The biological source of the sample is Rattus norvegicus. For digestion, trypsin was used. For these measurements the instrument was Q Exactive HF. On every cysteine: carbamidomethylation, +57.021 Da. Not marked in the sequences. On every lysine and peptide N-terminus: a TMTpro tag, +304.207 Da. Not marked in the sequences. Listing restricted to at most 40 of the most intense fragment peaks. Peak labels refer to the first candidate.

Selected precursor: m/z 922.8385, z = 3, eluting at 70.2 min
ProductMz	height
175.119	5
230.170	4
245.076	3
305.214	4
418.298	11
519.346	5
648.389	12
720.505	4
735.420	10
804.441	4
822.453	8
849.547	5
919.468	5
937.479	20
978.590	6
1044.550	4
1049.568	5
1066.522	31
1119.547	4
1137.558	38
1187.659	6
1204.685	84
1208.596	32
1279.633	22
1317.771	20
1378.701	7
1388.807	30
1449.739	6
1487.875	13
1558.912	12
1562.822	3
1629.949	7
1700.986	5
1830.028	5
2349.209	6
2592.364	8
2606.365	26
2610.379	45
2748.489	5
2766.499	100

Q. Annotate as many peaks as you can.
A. 2766.499 = p | 1204.685 = y7 | 1137.558 = b8 | 1208.596 = b9 | 1066.522 = b7 | 1388.807 = y9 | 1279.633 = b10 | 1317.771 = y8 | 937.479 = b6 | 1487.875 = y10 | 648.389 = b3 | 1558.912 = y11 | 418.298 = b1 | 735.420 = b4 | 822.453 = b5 | 1378.701 = b11 | 1629.949 = y12 | 1449.739 = b12 | 1187.659 = y7-NH3 | 978.590 = y5 | 2349.209 = y19 | 519.346 = b2 | 175.119 = y1 | 919.468 = b6-H2O | 1700.986 = y13 | 849.547 = y4 | 1830.028 = y14 | 804.441 = b5-H2O | 1119.547 = b8-H2O | 720.505 = y3 | 305.214 = cleaved tag | 245.076 = internal DE | 1562.822 = b13

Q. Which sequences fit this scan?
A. LTESSDEAAAVALPEEELKR, 99%

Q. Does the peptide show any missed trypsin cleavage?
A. 1, namely after K19.

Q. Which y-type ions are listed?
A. y1, y3, y4, y5, y7, y8, y9, y10, y11, y12, y13, y14 and y19.